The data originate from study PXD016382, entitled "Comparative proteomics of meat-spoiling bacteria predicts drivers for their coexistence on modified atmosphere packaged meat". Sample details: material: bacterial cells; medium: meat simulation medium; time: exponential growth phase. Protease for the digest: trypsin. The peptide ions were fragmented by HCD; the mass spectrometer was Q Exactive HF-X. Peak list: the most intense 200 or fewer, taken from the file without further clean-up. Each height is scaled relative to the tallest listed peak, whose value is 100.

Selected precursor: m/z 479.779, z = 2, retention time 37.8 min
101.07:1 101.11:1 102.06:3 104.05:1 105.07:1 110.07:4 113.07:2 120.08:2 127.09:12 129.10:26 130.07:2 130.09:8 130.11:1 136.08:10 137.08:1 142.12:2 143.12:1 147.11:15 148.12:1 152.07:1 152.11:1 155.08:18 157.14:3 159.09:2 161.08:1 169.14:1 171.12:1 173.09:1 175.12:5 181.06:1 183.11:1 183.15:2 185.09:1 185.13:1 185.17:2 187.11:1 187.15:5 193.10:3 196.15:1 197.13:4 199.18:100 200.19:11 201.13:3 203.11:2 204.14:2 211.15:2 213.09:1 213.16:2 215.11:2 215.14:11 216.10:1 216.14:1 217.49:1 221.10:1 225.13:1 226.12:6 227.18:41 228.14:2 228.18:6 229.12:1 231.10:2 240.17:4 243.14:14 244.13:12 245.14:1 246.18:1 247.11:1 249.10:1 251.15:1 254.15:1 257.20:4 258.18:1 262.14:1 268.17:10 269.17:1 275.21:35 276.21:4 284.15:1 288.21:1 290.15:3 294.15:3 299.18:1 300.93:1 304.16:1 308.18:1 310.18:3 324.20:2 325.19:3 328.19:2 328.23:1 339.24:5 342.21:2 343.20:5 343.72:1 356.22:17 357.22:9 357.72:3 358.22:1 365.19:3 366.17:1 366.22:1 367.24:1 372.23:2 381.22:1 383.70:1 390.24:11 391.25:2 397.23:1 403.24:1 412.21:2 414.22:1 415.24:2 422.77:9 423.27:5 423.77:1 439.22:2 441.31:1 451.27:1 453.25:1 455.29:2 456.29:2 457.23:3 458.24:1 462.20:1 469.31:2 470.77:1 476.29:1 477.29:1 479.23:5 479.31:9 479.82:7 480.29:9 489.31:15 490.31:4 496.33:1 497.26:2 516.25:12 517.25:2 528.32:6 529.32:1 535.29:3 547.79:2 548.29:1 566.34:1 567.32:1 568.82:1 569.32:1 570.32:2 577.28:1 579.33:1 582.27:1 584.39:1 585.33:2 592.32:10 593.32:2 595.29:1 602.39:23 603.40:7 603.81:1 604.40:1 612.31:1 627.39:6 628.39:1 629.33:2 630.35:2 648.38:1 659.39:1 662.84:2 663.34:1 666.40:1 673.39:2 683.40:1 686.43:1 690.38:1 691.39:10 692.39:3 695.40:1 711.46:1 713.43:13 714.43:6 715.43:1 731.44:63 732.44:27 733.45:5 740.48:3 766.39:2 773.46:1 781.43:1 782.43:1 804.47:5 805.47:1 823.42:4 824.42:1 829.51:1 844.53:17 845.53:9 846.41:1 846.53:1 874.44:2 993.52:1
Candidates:
1. GPLVLNAM[Oxidation]K: probable, 90%
PTMs: oxidation on M8
Elemental formula: C42H75N11O12S
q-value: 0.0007
From protein: ATP-dependent RNA helicase DbpA (dbpA, A0AAW9K190)
Organism: Carnobacterium maltaromaticum
Order not shown by the fragments: L5-N6
Ion assignments:
immonium K: 101.11
immonium M: 104.05
a2+: 127.09
y1-H2O+: 129.10
y1-NH3+: 130.09
y1-H2O+ iso1: 130.11
y1+: 147.11
y1+ iso1: 148.12
b2+: 155.08
a3+: 240.17
b3+: 268.17
b3+ iso1: 269.17
y2+: 294.15
a4+: 339.24
y3+: 365.19
b4+: 367.24
y4-CH4SO+: 415.24
y8++: 451.27
y4-NH3+: 462.20
precursor-H2O++: 470.77
y5-CH4SO+: 528.32
y5-CH4SO+ iso1: 529.32
y5+: 592.32
y5+ iso1: 593.32
y6-CH4SO+: 627.39
y6-CH4SO+ iso1: 628.39
b7-NH3+: 648.38
y6+: 691.39
y6+ iso1: 692.39
y7-CH4SO+: 740.48
y7+: 804.47
y7+ iso1: 805.47
Likely interfering peptide: LLEIVDKK/2 at m/z 479.31, with b2+ 227.18, y2+ 275.21, b3+ 356.22, y3+ 390.24, b4+ 469.31, y4+ 489.31, y5+ 602.39, b6+ 683.40, y6+ 731.44, y7+ 844.53